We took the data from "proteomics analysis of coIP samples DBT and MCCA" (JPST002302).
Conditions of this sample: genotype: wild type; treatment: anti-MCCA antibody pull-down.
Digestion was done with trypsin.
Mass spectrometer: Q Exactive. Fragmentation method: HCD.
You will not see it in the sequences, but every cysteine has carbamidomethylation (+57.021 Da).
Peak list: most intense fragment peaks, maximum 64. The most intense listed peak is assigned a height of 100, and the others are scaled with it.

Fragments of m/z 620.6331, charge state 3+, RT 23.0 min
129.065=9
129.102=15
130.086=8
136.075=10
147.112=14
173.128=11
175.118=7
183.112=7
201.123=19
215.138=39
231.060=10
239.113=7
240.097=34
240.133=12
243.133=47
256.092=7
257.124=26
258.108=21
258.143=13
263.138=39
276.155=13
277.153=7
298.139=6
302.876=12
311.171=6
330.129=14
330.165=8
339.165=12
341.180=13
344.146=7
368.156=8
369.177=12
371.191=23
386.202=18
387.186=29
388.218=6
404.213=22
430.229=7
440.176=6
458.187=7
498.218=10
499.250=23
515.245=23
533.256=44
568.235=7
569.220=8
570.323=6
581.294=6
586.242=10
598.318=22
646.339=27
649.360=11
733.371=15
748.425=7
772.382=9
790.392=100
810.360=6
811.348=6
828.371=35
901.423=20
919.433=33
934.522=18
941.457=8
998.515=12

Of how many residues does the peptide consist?
16 residues.

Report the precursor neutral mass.
1858.877 Da; that is (m/z − 1.00728) times 3.

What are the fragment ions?
147.112 y(1)+ +K, 276.155 y(2)+ +E, 404.213 y(3)+ +Q, 533.256 y(4)+ +E, 646.339 y(5)+ +L, 733.371 y(6)+ +S, 790.392 y(7)+ +G, 919.433 y(8)+ +E, 243.133 b(2)+ +LE, 371.191 b(3)+ +Q, 499.250 b(4)+ +Q, 598.318 b(5)+ +V, 828.371 b(7)+ +DD, 941.457 b(8)+ +L, 129.102 y(1)-H2O+, 130.086 y(1)-NH3+, 258.143 y(2)-H2O+, 386.202 y(3)-H2O+, 387.186 y(3)-NH3+, 515.245 y(4)-H2O+, 772.382 y(7)-H2O+, 901.423 y(8)-H2O+, 581.294 b(5)-NH3+, 810.360 b(7)-H2O+, 811.348 b(7)-NH3+, 215.138 a(2)+, 570.323 a(5)+, 173.128 int. SL-CO, 183.112 int. SL-H2O, 201.123 int. SL, 231.060 int. DD, 240.097 int. EQ-H2O, 257.124 int. QQ, 258.108 int. EQ, 330.129 int. VDD, 330.165 int. SLE, 344.146 int. DDL, 458.187 int. QVDD

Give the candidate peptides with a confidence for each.
#1 LEQQVDDLEGSLEQEK (confidence 99%)

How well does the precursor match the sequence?
We calculate m/z 620.6338, so the error is -1.2 ppm.